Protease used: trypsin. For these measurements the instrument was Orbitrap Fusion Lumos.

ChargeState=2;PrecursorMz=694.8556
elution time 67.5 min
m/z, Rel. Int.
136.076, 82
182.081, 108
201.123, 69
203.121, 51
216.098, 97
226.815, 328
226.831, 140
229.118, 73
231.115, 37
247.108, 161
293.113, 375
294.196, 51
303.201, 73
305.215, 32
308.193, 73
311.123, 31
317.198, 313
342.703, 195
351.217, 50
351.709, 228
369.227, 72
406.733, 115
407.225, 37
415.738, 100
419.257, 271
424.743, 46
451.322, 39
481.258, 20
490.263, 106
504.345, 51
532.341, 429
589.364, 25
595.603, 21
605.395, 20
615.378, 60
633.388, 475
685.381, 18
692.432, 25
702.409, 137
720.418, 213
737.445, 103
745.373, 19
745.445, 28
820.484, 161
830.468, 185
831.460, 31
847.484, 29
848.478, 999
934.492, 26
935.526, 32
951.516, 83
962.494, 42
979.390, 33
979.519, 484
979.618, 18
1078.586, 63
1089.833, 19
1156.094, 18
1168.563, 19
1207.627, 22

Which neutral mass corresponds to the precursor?
Subtract 1.00728 from the m/z and multiply the result by 2: 1387.697 Da.

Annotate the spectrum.
182.081 is y1, 311.123 is y2, 419.257 is b1, 532.341 is b2, 633.388 is b3, 720.418 is b4, 848.478 is b5, 979.519 is b6, 1078.586 is b7, 1207.627 is b8, 293.113 is y2-H2O, 615.378 is b3-H2O, 702.409 is b4-H2O, 830.468 is b5-H2O, 962.494 is b6-NH3, 504.345 is a2, 605.395 is a3, 820.484 is a5, 201.123 is int. VE-CO, 203.121 is int. MV-CO, 216.098 is int. SQ, 229.118 is int. VE, 231.115 is int. MV, 136.076 is imm(Y), 305.215 is tag ion

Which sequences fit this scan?
[TMTpro]-NLTSQMVEY (firm)